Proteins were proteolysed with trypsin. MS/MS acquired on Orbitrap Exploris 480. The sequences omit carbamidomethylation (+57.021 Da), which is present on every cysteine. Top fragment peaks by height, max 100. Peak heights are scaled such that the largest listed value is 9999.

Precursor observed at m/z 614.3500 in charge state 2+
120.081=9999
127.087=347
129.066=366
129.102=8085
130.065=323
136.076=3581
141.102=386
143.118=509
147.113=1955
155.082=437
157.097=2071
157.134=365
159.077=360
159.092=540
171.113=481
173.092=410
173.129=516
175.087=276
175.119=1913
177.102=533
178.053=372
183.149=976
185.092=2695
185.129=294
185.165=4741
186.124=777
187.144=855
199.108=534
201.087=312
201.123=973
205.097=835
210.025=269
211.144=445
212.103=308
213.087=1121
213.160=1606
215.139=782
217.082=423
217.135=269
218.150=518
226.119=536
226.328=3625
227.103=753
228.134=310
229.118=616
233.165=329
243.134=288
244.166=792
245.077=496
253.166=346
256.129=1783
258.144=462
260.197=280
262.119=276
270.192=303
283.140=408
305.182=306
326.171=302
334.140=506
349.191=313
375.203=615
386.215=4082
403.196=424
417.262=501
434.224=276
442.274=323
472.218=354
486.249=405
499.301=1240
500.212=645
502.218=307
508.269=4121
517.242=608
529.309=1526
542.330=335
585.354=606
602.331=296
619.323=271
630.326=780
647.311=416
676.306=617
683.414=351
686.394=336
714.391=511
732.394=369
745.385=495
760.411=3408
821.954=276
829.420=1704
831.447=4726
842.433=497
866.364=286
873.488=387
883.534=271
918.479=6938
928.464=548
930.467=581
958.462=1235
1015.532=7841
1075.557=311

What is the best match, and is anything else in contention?
1) VLPSAFNIPNR [0.90]

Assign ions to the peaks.
* 175.119 = y1 +R
* 386.215 = y3 +PN
* 499.301 = y4 +I
* 760.411 = y6 +FN
* 831.447 = y7 +A
* 918.479 = y8 +S
* 1015.532 = y9 +P
* 508.269 = y9^2+
* 213.160 = b2 +VL
* 185.165 = a2
* 157.097 = int. PS-CO
* 159.077 = int. SA
* 183.149 = int. LP-CO
* 185.092 = int. PS
* 211.144 = int. LP
* 212.103 = int. PN
* 228.134 = int. NI
* 256.129 = int. PSA
* 262.119 = int. FN
* 375.203 = int. FNI
* 403.196 = int. PSAF
* 517.242 = int. PSAFN
* 630.326 = int. PSAFNI
* 120.081 = imm. F

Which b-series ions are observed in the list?
b2.

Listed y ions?
y1, y3, y4, y6, y7, y8 and y9.

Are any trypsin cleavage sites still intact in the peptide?
No site was missed.